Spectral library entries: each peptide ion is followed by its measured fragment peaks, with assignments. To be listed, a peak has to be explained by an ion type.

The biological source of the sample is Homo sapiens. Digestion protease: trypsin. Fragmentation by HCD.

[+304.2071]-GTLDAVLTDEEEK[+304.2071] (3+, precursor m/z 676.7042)
187.144	3	internal TL-28
189.087	2	internal TD-28
197.128	4	internal TL-18
199.071	3	internal TD-18
215.138	5	internal TL
217.082	12	internal TD
229.118	2	internal LD
241.082	5	internal EE-18
245.077	8	internal DE
259.092	4	internal EE
305.215	8	whole tag
312.155	4	internal TLD-18
330.165	2	internal TLD
346.124	5	internal TDE
346.201	8	y3-18(2+)
356.108	2	internal DEE-18
362.236	3	b1
374.119	2	internal DEE
451.320	42	y1
463.284	9	b2
548.374	3	a3
562.352	8	y2-18
576.368	9	b3
580.362	30	y2
691.394	69	b4
709.405	19	y3
734.436	4	a5
762.431	100	b5
820.436	6	y4-18
833.504	8	a6
838.447	9	y4
843.486	2	b6-18
861.499	58	b6
953.473	11	y5
974.583	7	b7
1036.512	2	y6-18
1054.520	9	y6
1167.601	2	y7
ID confidence: 99%

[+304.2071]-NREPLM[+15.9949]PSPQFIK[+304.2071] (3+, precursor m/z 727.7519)
120.081	9	immonium F
226.118	40	internal PQ
305.215	12	whole tag
352.705	9	b3(2+)
373.187	21	internal PQF
392.718	8	b4-17(2+)
451.321	100	y1
457.773	17	b5(2+)
468.796	19	y5(2+)
531.290	28	b6(2+)
564.405	55	y2
623.333	23	b8(2+)
687.375	32	b3-17
706.417	66	precursor-64(3+)
711.473	66	y3
735.887	16	b10(2+)
809.422	10	b11(2+)
822.506	11	y4-17
839.531	13	y4
886.543	19	a5
897.513	18	b5-17
914.538	20	b5
936.585	62	y5
997.575	29	b6-64
1044.548	9	b6-17
1061.574	18	b6
1120.669	19	y7
1181.660	24	b8-64
1245.654	11	b8
1406.770	8	b10-64
ID confidence: 99%

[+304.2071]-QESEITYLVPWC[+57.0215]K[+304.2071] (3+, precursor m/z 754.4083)
136.075	100	immonium Y
159.091	9	immonium W
197.128	13	internal VP
237.123	5	internal TY-28
256.144	15	internal PW-28
265.118	4	internal TY
284.139	15	internal PW
305.215	8	whole tag
399.219	3	y3(2+)
433.274	9	b1
444.169	4	internal PWC[+57.0215]
447.745	13	y4(2+)
451.321	26	y1
562.316	15	b2
611.351	50	y2
631.337	5	b3-18
649.348	15	b3
750.396	5	a4
760.380	6	b4-18
778.390	68	b4
797.430	15	y3
891.473	22	b5
894.482	60	y4
974.511	47	b6-18
992.522	28	b6
1127.587	3	a7
1128.590	3	a7 13C
1137.573	9	b7-18
1155.584	13	b7
1268.668	6	b8
1269.671	8	b8 13C
1352.734	4	y8-18
1353.734	4	y8-18 13C
1354.740	5	y8-18 13C2
ID confidence: 99%

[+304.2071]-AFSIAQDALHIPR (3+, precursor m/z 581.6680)
110.071	37	immonium H
120.081	13	immonium F
175.119	16	y1
200.103	8	internal AQ
223.155	8	internal LH-28
244.092	8	internal QD
251.150	11	internal LH
255.145	9	y2-17
261.661	18	y4(2+)
272.171	47	y2
305.215	5	whole tag
315.129	11	internal AQD
318.203	4	y5(2+)
322.187	6	internal ALH
348.257	3	a1
353.721	3	y6(2+)
364.234	3	internal LHI
376.252	21	b1
385.255	20	y3
437.213	7	internal DALH
466.257	3	y8-18(2+)
466.751	5	y8-17(2+)
495.326	3	a2
522.313	37	y4
523.320	39	b2
592.341	32	b3-18
610.352	100	b3
635.397	19	y5
695.443	10	a4
705.426	11	b4-18
706.433	39	y6
723.436	42	b4
794.473	24	b5
821.461	40	y7
931.508	3	y8-18
932.494	10	y8-17
949.519	24	y8
1003.528	5	y9-17
1020.555	27	y9
1037.557	7	b7
1108.596	7	b8
1133.641	3	y10
1220.673	4	y11
1221.677	7	b9
ID confidence: 99%

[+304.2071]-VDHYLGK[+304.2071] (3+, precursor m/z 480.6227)
110.071	100	immonium H
136.075	69	immonium Y
225.098	2	internal DH-28
253.093	2	internal DH
273.134	2	internal HY-28
301.129	1	internal HY
305.215	5	whole tag
319.683	2	b3-18(2+)
328.689	31	b3(2+)
376.289	2	a1
404.284	8	b1
410.220	3	b4(2+)
416.156	1	internal DHY
451.321	8	y1
508.342	40	y2
519.310	86	b2
621.426	25	y3
628.374	10	a3
638.356	3	b3-18
656.369	32	b3
784.489	6	y4
791.440	2	a4
819.432	2	b4
ID confidence: 99%

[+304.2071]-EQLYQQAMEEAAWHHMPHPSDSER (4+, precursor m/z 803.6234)
110.071	20	immonium H
136.075	87	immonium Y
159.091	5	immonium W
175.119	13	y1
235.119	4	internal PH
257.124	7	internal QQ
261.090	4	internal ME
269.106	4	internal HM
275.124	7	internal HH
292.129	13	internal YQ
305.215	6	whole tag
324.145	4	internal WH
391.193	20	y3
434.258	29	b1
534.323	5	a2
562.316	60	b2
647.401	18	a3
665.289	7	y11(2+)
673.276	4	y6-17
675.400	100	b3
690.304	35	y6
758.329	4	y12(2+)
810.468	7	a4
827.358	6	y7
829.366	5	y14(2+)
838.463	40	b4
893.887	5	y15(2+)
907.388	4	y8-17
924.414	72	y8
958.408	6	y16(2+)
966.521	18	b5
1023.929	8	y17(2+)
1055.455	26	y9
1059.445	9	y18(2+)
1094.579	4	b6
1114.966	5	y19-17(2+)
1192.512	28	y10
1329.569	11	y11
ID confidence: 99%